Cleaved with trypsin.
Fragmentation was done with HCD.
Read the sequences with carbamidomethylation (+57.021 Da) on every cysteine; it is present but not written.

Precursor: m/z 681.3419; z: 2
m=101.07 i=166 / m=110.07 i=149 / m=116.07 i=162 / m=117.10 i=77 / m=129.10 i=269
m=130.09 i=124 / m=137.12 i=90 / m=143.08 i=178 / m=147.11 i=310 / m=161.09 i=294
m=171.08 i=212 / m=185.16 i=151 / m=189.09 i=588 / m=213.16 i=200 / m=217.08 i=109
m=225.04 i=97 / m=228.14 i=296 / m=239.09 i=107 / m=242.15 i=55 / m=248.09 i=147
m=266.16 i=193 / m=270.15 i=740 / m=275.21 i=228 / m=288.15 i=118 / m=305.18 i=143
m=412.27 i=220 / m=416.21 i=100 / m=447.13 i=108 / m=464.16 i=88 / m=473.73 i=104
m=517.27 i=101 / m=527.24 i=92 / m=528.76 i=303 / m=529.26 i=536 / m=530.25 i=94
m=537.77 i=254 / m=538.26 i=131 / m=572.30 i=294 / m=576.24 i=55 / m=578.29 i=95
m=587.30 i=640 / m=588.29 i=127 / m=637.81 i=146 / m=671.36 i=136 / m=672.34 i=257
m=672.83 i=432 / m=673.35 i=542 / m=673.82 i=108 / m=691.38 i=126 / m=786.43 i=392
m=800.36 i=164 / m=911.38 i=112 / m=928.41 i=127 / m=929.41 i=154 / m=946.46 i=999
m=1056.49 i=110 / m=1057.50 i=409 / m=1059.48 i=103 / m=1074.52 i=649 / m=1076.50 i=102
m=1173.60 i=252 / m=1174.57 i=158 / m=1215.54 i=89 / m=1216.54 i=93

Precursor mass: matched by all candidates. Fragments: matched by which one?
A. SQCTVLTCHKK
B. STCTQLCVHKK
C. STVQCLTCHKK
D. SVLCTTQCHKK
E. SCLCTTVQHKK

C
Matched b and y ions: 9 for A, 9 for B, 18 for C, 7 for D and 5 for E.

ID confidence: 99%
Peak assignments: 101.07 (immonium Q), 110.07 (immonium H), 129.10 (y1-H2O), 130.09 (y1-NH3), 147.11 (y1), 161.09 (a2), 171.08 (b2-H2O), 189.09 (b2), 228.14 (internal-VQ), 266.16 (internal-HK), 270.15 (b3-H2O), 275.21 (y2), 288.15 (b3), 412.27 (y3), 416.21 (b4), 473.73 (y7++), 528.76 (y8-H2O++), 529.26 (y8-NH3++), 537.77 (y8++), 572.30 (y4), 576.24 (b5), 578.29 (y9-H2O++), 587.30 (y9++), 637.81 (y10++), 672.34 (parent-H2O++), 672.83 (parent-NH3++), 673.35 (y5), 786.43 (y6), 946.46 (y7), 1056.49 (y8-H2O), 1057.50 (y8-NH3), 1074.52 (y8), 1173.60 (y9), 1215.54 (b10), 1216.54 (b10 13C)